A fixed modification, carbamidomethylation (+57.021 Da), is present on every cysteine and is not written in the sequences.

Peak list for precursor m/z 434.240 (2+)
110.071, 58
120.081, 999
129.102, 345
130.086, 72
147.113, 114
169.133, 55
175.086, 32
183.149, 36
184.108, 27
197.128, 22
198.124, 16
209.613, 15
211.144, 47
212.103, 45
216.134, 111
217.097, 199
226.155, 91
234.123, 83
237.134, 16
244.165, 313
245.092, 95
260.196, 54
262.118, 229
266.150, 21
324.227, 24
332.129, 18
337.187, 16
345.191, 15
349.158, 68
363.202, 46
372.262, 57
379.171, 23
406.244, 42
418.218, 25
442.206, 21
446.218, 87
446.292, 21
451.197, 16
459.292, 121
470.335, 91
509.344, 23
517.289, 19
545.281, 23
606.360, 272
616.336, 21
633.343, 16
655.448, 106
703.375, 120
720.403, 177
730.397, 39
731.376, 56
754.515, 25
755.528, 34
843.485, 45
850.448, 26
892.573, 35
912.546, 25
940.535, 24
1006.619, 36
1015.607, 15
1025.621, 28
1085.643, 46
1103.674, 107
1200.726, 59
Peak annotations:
y1 +K 147.11
y2 +P 244.17
y3 +K 372.26
y4 +S 459.29
y5 +F 606.36
y6 +N 720.40
b2 +FN 262.12
y1-H2O 129.10
y1-NH3 130.09
y2-H2O 226.16
y6-NH3 703.38
b2-NH3 245.09
a2 234.12
internal SK-H2O 198.12
internal SK 216.13
internal FSK-H2O 345.19
internal FSK 363.20
F immonium 120.08
Call: FNFSKPK
Confidence: 99%
Modifications: none
Elemental formula: C42H62N10O10
Calculated mass: 866.4650 Da
Explained intensity: 63%
Residues the ladder does not order: none

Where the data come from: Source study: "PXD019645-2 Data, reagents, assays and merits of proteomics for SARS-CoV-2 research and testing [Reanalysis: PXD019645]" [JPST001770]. Proteins were cut into peptides with trypsin. Acquisition was done on Orbitrap Fusion Lumos.